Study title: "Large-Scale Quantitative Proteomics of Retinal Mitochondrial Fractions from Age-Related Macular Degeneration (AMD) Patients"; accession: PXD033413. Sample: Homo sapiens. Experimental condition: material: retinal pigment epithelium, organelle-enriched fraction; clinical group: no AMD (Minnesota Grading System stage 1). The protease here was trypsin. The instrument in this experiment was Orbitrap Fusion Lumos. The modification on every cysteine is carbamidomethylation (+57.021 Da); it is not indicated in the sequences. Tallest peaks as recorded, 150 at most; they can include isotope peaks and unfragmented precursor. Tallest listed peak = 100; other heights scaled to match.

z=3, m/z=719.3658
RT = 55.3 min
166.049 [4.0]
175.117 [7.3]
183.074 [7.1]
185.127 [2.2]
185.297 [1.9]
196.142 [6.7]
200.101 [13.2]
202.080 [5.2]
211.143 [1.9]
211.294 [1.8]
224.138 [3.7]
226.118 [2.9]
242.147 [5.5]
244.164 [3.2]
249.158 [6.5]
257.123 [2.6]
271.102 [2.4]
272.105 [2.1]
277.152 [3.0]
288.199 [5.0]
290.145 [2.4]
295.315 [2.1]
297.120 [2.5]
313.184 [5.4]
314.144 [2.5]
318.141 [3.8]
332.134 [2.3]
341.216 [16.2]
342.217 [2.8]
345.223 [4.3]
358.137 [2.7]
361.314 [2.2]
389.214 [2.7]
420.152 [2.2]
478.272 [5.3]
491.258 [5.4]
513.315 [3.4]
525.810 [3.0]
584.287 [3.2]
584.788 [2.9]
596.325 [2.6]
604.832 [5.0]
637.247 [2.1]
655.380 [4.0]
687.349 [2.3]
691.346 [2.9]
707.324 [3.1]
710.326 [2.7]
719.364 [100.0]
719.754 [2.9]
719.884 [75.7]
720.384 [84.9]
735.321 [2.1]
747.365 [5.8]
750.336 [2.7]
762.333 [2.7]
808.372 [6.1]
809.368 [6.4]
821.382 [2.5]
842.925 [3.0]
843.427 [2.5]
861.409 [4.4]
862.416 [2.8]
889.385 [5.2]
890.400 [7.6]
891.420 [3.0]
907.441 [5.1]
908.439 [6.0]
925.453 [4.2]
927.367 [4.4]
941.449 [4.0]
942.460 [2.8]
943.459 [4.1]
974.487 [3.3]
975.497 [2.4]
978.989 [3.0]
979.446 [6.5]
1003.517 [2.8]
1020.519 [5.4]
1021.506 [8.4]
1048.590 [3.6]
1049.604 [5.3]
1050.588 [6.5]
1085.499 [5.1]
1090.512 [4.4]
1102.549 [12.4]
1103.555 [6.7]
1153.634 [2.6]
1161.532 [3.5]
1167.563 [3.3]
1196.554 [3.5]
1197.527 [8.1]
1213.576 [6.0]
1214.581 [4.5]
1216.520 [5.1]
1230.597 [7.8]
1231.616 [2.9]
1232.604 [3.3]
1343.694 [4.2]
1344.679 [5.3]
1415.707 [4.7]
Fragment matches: parent+++ (719.364), y3 (341.216), b2 (200.101), y11 (1102.549), y12 (1230.597), b2-NH3 (183.074), y11 isotope (1103.555), b19++ (908.439), y12-NH3 (1213.576), y7 (747.365), int GAL (242.147), int AIQ (313.184), y4 (478.272), y12-NH3 isotope (1214.581), y8 (861.409), y13 (1343.694), y9 (974.487), y2 (244.164), y17++ (842.925), y20++ (978.989), y3 isotope (342.217), y8 isotope (862.416), int QGA (257.123), b3-NH3 (297.120), y17++ isotope (843.427), b3 (314.144), y9 isotope (975.497)
Best match: AQNSAAQAAIQGALNGPDHPPK
Assignment confidence: good
Mods: none | Mass error: -0.7 ppm | Matched intensity: 35% | Bond coverage: 12 of 21 | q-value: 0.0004 | From protein: Neuron navigator 3 (NAV3, Q8IVL0) | Taxon: Homo sapiens | Stretches of unproven order: A1-Q2, S4-A5, A6-A9, G12-A13, G16-D18, P21-K22